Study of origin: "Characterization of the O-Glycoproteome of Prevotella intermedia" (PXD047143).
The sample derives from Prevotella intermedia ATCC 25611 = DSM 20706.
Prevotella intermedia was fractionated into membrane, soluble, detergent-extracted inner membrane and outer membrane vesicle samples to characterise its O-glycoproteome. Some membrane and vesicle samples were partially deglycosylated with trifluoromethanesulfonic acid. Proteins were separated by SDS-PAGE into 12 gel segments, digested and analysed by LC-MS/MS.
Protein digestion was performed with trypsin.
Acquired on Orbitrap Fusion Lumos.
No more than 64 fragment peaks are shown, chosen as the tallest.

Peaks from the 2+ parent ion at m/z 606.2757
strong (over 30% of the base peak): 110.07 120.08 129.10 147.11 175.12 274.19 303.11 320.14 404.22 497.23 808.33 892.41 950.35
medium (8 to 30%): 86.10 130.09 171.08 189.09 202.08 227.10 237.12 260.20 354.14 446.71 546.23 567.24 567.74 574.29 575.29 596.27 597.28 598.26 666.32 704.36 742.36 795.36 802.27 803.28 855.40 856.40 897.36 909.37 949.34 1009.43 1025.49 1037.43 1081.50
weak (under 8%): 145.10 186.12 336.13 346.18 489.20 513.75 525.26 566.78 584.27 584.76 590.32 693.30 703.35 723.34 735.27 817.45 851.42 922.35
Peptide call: M(+31.99)RPEFDTQR, 85%
Monoisotopic mass: 1210.5401 Da; Share of listed intensity explained: 46%; Precursor neutral mass: 1210.537 Da
Identified fragments: immonium F = 120.08 | y1 = 175.12 | PE internal = 227.10 | b2-NH3 = 303.11 | b2 = 320.14 | y3 = 404.22 | y7++ = 446.71 | PEFD internal = 489.20 | b4 = 546.23 | y5 = 666.32 | b5 = 693.30 | y6 = 795.36 | b6 = 808.33 | y7 = 892.41 | b7 = 909.37 | a8 = 1009.43 | b8 = 1037.43